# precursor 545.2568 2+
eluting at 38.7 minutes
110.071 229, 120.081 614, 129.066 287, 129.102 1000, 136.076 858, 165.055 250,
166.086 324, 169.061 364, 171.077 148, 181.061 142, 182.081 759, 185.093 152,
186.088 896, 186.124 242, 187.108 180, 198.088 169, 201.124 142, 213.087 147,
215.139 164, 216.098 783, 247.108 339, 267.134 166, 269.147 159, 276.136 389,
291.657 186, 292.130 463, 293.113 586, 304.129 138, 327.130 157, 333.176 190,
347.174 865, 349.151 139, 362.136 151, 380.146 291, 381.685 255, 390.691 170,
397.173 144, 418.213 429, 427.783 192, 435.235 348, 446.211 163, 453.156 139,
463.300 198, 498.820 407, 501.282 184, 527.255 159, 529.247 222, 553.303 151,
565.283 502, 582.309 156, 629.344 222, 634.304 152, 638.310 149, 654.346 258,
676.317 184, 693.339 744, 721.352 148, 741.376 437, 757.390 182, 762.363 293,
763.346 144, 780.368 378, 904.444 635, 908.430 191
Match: M(+15.99)KAAFQSQY
Estimated probability: 0.98
Formula: C48H72N12O15S
Calculated mass: 1088.4961 Da
Error: +2.7 ppm
Observed mass: 1088.499 Da
Stretches of unproven order: M1-K2
Peak annotations: 182.081 [y1]; 397.173 [y3]; 276.136 [b2]; 347.174 [b3]; 418.213 [b4]; 565.283 [b5]; 693.339 [b6]; 780.368 [b7]; 390.691 [b7 2+]; 908.430 [b8]; 292.130 [y2-H2O]; 293.113 [y2-NH3]; 380.146 [y3-NH3]; 501.282 [b5-CH4SO]; 629.344 [b6-CH4SO]; 676.317 [b6-NH3]; 762.363 [b7-H2O]; 763.346 [b7-NH3]; 381.685 [b7-H2O 2+]; 446.211 [b8-NH3 2+]; 120.081 [immonium F]; 136.076 [immonium Y]

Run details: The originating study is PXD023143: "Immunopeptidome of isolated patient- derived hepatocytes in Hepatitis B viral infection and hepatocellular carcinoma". Sampled organism(s): Homo sapiens. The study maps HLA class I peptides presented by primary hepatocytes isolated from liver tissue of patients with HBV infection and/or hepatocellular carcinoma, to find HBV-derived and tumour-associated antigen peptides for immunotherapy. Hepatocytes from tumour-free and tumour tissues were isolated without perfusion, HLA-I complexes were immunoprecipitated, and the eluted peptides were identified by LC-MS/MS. Conditions of this sample: extract: HLA-I bound peptides (immunoprecipitation). Digestion: none; peptides measured without protease treatment. Spectra from Orbitrap Fusion Lumos, fragmentation method HCD.